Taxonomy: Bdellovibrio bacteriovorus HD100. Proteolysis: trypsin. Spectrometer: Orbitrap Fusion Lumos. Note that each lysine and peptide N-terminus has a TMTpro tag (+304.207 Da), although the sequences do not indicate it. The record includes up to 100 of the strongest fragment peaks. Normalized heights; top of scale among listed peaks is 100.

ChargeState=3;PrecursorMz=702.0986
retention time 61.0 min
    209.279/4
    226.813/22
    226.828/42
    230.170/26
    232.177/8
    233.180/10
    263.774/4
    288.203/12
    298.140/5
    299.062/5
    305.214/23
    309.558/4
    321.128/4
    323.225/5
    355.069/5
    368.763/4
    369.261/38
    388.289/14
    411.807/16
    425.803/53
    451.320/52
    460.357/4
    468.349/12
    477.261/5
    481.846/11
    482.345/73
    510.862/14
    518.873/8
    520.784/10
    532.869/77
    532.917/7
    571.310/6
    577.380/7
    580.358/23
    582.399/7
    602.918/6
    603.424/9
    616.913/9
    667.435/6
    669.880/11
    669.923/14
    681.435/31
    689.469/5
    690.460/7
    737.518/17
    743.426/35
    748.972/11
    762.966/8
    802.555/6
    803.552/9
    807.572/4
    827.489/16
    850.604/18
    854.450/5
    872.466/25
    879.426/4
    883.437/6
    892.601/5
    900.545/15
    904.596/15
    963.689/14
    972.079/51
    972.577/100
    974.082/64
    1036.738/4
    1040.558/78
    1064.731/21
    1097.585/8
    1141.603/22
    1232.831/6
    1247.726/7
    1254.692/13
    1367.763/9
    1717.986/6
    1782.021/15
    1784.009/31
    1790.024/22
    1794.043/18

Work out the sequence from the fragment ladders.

With a charge of 3+, the precursor at m/z 702.0986 amounts to 2103.274 Da as a neutral molecule.

Beginning at water plus a proton (19.018), read the y ions from the C-terminus:
y1 451.320: +432.302 = K(+304.21)
y2 580.358: +129.038 = E
y3 743.426: +163.068 = Y
y4 872.466: +129.040 = E
y6 1040.558: +168.092 = a gap, perhaps A + P
y7 1141.603: +101.045 = T
y8 1254.692: +113.089 = L/I
y9 1367.763: +113.071 = L/I
MH+ exceeds the last y ion by 736.52, corresponding to K(+304.21) with the terminal +304.21

Start at 1.007 (a proton) and follow the b series from the N-terminus:
b1 737.518: +736.511 = K(+304.21) with the terminal +304.21
b2 850.604: +113.086 = L/I
b3 963.689: +113.085 = L/I
b4 1064.731: +101.042 = T
b6 1232.831: +168.100 = a gap, perhaps A + P

That gives KLLT[gap 168.100]EYEK; these steps do not settle the rest. Any L could be I.

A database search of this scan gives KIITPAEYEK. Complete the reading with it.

PA accounts for the 168.100 gap (calc. 168.090).
The whole peptide comes to 2103.276 Da, against 2103.274 measured.

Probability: 0.99
Interpreted peaks:
298.14,int(PAE)
305.21,whole tag
369.26,b1 2+
425.80,b2 2+
451.32,y1
482.35,b3 2+
520.78,y6 2+
532.87,b4 2+
571.31,y7 2+
580.36,y2
616.91,b6 2+
681.44,b7 2+
737.52,b1
743.43,y3
762.97,b8 2+
827.49,b9 2+
850.60,b2
854.45,y4-H2O
872.47,y4
963.69,b3
1036.74,a4
1040.56,y6
1064.73,b4
1141.60,y7
1232.83,b6
1254.69,y8
1367.76,y9